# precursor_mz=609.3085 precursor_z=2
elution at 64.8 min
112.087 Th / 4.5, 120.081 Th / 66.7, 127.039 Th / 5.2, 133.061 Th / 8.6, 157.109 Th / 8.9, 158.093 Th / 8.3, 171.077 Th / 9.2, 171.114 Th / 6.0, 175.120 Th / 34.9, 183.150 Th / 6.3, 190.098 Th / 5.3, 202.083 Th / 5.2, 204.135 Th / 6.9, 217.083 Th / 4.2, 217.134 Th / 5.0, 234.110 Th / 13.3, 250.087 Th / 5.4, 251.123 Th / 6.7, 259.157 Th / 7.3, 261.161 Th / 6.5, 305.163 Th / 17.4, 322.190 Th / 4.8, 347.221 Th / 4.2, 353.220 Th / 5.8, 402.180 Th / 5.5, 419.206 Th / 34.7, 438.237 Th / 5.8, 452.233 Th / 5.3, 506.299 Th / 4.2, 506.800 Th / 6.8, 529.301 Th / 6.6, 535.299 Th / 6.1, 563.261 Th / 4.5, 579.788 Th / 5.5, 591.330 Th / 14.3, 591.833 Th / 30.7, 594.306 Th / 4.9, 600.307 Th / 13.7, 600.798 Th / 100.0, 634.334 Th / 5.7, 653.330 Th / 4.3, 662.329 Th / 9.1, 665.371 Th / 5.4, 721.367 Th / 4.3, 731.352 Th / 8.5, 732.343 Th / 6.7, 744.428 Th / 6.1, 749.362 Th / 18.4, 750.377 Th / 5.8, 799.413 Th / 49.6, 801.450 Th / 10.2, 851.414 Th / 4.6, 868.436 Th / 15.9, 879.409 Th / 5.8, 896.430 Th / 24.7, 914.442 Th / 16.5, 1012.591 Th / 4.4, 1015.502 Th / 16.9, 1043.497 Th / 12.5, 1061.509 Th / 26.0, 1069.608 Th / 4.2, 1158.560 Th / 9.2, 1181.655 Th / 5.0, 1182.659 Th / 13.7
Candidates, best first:
1. RFN[Deamidated]GSVSFFR, confident
Modifications: deamidation on N3 | Error: +2.9 ppm | Intensity explained: 65% | Bonds covered: 8 of 9 | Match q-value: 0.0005 | Protein: Microfibril-associated glycoprotein 4 (MFAP4, P55083) | Position in protein: 85-94 | Taxon: Homo sapiens
Explained peaks: imm R-NH3 = 112.087 | imm F = 120.081 | y1-H2O = 157.109 | y1-NH3 = 158.093 | y1 = 175.120 | y2-NH3 = 305.163 | y2 = 322.190 | b3-NH3 = 402.180 | b3 = 419.206 | y3-NH3 = 452.233 | b5 = 563.261 | precursor-H2O 2+ = 600.307 | precursor-NH3 2+ = 600.798 | a6 = 634.334 | b6 = 662.329 | a7 = 721.367 | b7-H2O = 731.352 | b7 = 749.362 | y7 = 799.413 | a8 = 868.436 | b8-NH3 = 879.409 | b8 = 896.430 | y8 = 914.442 | a9 = 1015.502 | b9 = 1043.497 | y9 = 1061.509

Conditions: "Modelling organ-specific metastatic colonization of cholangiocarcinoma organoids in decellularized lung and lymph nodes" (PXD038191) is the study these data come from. Organism: Homo sapiens. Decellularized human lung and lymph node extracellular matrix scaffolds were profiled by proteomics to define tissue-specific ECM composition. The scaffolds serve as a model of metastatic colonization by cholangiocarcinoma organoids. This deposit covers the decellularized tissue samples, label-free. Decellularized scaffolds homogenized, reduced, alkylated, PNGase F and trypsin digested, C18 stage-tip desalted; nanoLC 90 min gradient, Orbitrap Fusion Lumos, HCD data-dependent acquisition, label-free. The proteins had been digested by trypsin. For these measurements the instrument was Orbitrap Fusion Lumos and fragmentation was done by HCD.